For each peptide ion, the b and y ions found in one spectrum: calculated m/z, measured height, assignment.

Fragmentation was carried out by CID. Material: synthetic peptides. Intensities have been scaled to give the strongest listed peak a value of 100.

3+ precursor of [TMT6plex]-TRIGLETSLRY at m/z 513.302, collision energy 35
450.279 100 b6(2+)
500.803 17 b7(2+)
538.298 33 y4
544.319 67 b8(2+)
600.403 50 b3
639.346 100 y5
768.389 33 y6

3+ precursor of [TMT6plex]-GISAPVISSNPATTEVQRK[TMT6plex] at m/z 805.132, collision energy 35
287.192 10 b1
330.721 1 y3(2+)
376.276 17 y1
380.256 10 y4(2+)
400.276 16 b2
444.777 2 y5(2+)
487.308 26 b3
495.301 3 y6(2+)
532.377 4 y2
545.825 4 y7(2+)
558.345 50 b4
581.343 3 y8(2+)
629.869 43 y9(2+)
655.398 6 b5
660.435 9 y3
686.891 14 y10(2+)
730.407 15 y11(2+)
754.466 45 b6
759.504 9 y4
773.923 67 y12(2+)
830.465 17 y13(2+)
867.550 20 b7
879.999 4 y14(2+)
888.546 7 y5
928.526 100 y15(2+)
954.582 9 b8
964.044 26 y16(2+)
989.594 10 y6
1007.560 41 y17(2+)
1019.560 9 b18(2+)
1041.614 4 b9
1064.102 6 y18(2+)
1090.642 15 y7
1155.657 20 b10
1161.679 6 y8
1252.710 3 b11
1258.732 19 y9
1323.747 2 b12
1372.775 3 y10
1424.795 1 b13
1459.807 2 y11
1546.839 5 y12
1659.923 1 y13

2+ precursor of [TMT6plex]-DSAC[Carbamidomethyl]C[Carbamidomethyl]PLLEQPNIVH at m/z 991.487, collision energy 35
345.197 4 b1
368.229 2 y3
432.229 2 b2
482.272 1 y4
503.266 5 b3
579.325 27 y5
580.327 5 y10(2+)
663.297 11 b4
707.383 2 y6
819.392 2 y14(2+)
823.328 35 b5
836.426 9 y7
920.380 4 b6
949.510 12 y8
1033.464 35 b7
1062.594 1 y9
1146.548 51 b8
1159.647 14 y10
1275.591 67 b9
1319.678 5 y11
1403.650 100 b10
1479.708 2 y12
1550.745 2 y13
1614.745 5 b12
1637.777 4 y14
1727.829 19 b13
1826.898 29 b14

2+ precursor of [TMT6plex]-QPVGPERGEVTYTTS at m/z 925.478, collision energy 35
358.229 63 b1
455.282 6 b2
471.209 2 y4
497.288 4 b7(2+)
554.350 23 b3
572.256 2 y5
590.320 26 b9(2+)
611.371 17 b4
620.296 2 y11(2+)
639.854 20 b10(2+)
671.325 2 y6
690.378 34 b11(2+)
698.341 2 y13(2+)
746.868 12 y14(2+)
771.909 64 b12(2+)
800.367 34 y7
822.433 85 b13(2+)
837.467 25 b6
857.389 2 y8
872.957 66 b14(2+)
993.568 3 b7
1013.490 16 y9
1179.632 7 b9
1239.585 6 y11
1278.700 14 b10
1296.607 23 y12
1379.748 6 b11
1395.675 4 y13
1492.728 100 y14
1542.811 5 b12
1643.859 2 b13

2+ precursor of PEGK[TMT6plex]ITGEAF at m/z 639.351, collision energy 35
227.103 7 b2
237.123 3 y2
284.124 3 b3
377.737 10 b5(2+)
423.187 2 y4
428.260 10 b6(2+)
456.771 6 b7(2+)
521.293 63 b8(2+)
524.235 7 y5
526.303 6 y8(2+)
556.811 100 b9(2+)
590.824 21 y9(2+)
641.382 2 b4
754.466 41 b5
855.514 11 b6
912.535 4 b7
994.577 1 y7
1041.578 2 b8
1051.599 11 y8
1112.615 1 b9

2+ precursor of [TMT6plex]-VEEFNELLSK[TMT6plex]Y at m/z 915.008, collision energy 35
329.239 16 b1
458.281 28 b2
539.339 17 y2
587.324 37 b3
626.371 59 y3
734.392 19 b4
739.455 42 y4
750.893 1 y10(2+)
824.472 100 b10(2+)
848.435 24 b5
852.539 43 y5
977.478 60 b6
981.582 20 y6
1090.562 53 b7
1095.625 31 y7
1203.646 55 b8
1242.693 43 y8
1290.678 18 b9
1371.736 34 y9
1500.778 44 y10